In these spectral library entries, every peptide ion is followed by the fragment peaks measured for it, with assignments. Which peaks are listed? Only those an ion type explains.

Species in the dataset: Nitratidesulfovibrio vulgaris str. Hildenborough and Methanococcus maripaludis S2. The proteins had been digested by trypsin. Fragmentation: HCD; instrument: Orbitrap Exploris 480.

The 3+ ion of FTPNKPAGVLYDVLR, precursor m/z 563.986
BEGIN PEAKS
120.081: 41 = immonium F;
136.076: 9 = immonium Y;
175.120: 7 = y1;
184.110: 4 = internal PN-CO;
212.104: 24 = internal PN;
221.129: 57 = a2;
226.120: 11 = internal PAG;
243.146: 12 = internal NK;
249.125: 24 = b2;
288.204: 3 = y2;
297.194: 3 = internal KPA;
325.188: 4 = internal PAGV;
333.187: 3 = y5²⁺;
340.200: 20 = internal PNK;
387.273: 17 = y3;
389.730: 2 = y6²⁺;
481.278: 8 = y13³⁺;
502.300: 28 = y4;
508.287: 2 = internal PNKPA;
551.819: 7 = y10²⁺;
607.353: 3 = y11-NH3²⁺;
615.867: 18 = y11²⁺;
664.380: 14 = y12-NH3²⁺;
665.366: 54 = y5;
672.889: 4 = y12²⁺;
712.905: 7 = y13-NH3²⁺;
721.416: 32 = y13²⁺;
771.935: 4 = y14²⁺;
778.451: 23 = y6;
877.517: 3 = y7;
934.539: 10 = y8;
1005.578: 7 = y9;
1102.630: 100 = y10
END PEAKS
Certainty: 99%

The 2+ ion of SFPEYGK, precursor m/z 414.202
BEGIN PEAKS
102.056: 2 = immonium E;
120.081: 17 = immonium F;
129.103: 9 = y1-H2O;
130.086: 2 = y1-NH3;
136.076: 3 = immonium Y;
147.113: 5 = y1;
186.124: 2 = y2-H2O;
204.135: 7 = y2;
207.114: 100 = a2;
297.151: 30 = y5²⁺;
367.199: 33 = y3;
390.168: 8 = internal PEY;
447.186: 3 = internal PEYG;
478.232: 5 = y4-H2O;
496.242: 11 = y4;
575.283: 3 = y5-H2O;
593.295: 63 = y5
END PEAKS
Certainty: 99%

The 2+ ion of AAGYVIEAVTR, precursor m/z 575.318
BEGIN PEAKS
115.087: 19 = a2;
136.076: 32 = immonium Y;
143.082: 16 = b2;
172.109: 8 = a3;
175.120: 21 = y1;
182.094: 8 = b3-H2O;
200.104: 26 = b3;
320.163: 8 = internal GYV;
335.173: 29 = a4;
363.165: 14 = b4;
434.244: 9 = a5;
446.275: 20 = y4;
462.237: 8 = b5;
557.311: 10 = b6-H2O;
688.402: 100 = y6;
775.398: 8 = b8;
787.470: 77 = y7;
1007.557: 36 = y9
END PEAKS
Certainty: 99%